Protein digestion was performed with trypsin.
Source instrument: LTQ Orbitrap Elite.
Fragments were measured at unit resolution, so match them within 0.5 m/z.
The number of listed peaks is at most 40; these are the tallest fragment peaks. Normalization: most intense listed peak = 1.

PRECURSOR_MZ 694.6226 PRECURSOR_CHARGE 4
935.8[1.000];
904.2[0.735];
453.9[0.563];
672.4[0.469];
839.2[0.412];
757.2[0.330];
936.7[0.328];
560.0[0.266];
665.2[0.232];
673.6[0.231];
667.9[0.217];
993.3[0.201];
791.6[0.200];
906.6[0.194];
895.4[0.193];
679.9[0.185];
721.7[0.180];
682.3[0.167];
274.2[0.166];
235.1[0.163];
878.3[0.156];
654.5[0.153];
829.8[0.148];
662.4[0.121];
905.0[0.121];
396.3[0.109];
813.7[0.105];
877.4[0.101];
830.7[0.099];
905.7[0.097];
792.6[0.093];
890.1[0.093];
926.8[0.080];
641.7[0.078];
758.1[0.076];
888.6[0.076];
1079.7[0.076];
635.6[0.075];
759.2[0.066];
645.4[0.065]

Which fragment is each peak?
  672.4 y6
  906.6 y8 +PH
  453.9 y8²⁺
  667.9 y12²⁺
  829.8 y15²⁺ +PIL
  993.3 y18²⁺ +PDD
  654.5 b6
  791.6 b7 +H
  396.3 b7²⁺
  888.6 b8 +P
  560.0 b10²⁺ +DD
  665.2 b12²⁺ +PI
  721.7 b13²⁺ +L
  757.2 b14²⁺ +A
  813.7 b15²⁺ +L
  935.8 b17²⁺ +ED
  839.2 b23³⁺
  877.4 b24³⁺ +D
  926.8 b17-H2O²⁺
  673.6 y6 isotope
  792.6 b7 isotope

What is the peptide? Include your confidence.
RLSALLHPDDPILALEDPHPALEDK
Est. probability: 99%
Competing matches: none in contention

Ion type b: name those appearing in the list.
b6, b7, b8, b10, b12, b13, b14, b15, b17, b23 and b24.

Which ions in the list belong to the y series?
y6, y8, y12, y15 and y18.